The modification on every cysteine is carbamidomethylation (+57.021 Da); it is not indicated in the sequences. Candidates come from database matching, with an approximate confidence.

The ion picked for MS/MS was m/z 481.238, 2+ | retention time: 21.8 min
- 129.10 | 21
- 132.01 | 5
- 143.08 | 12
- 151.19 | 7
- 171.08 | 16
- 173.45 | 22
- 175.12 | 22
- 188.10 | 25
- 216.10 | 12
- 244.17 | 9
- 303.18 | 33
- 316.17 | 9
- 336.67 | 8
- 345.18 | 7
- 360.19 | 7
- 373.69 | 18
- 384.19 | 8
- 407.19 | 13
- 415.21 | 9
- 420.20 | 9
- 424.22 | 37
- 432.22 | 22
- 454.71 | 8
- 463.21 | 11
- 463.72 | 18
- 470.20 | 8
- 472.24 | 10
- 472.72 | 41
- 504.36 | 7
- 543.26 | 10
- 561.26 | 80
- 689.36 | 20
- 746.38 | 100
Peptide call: NTGKEEQR
How sure: 99%
Elemental formula: C37H64N14O16; Monoisotopic mass: 960.4625 Da; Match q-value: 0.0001; Source protein: Ribonucleoside-diphosphate reductase large subunit (RRM1, P23921); Residues: 317-324; Precursor neutral mass: 960.461 Da
Peak assignments:
ion	m/z
y(6)	746.38
y(4)	561.26
prec-NH3 2+	472.72
y(7) 2+	424.22
y(2)	303.18
a(2)	188.10
y(1)	175.12
y(3)	432.22
y(5)	689.36
y(6) 2+	373.69
b(2)	216.10
prec-H2O 2+	472.24
y(7)-H2O 2+	415.21
y(5)-NH3 2+	336.67
y(5) 2+	345.18

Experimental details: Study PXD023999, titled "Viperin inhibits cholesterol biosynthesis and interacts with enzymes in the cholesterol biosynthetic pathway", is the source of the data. The specimen is from Homo sapiens. Sample conditions: strain: HEK293T; material: cells; genotype: 3x-FLAG empty vector; treatment: anti-FLAG pull-down; extract: anti-FLAG immunoprecipitation. Protein digestion was performed with trypsin. Precursors were fragmented using HCD; instrument: Orbitrap Fusion.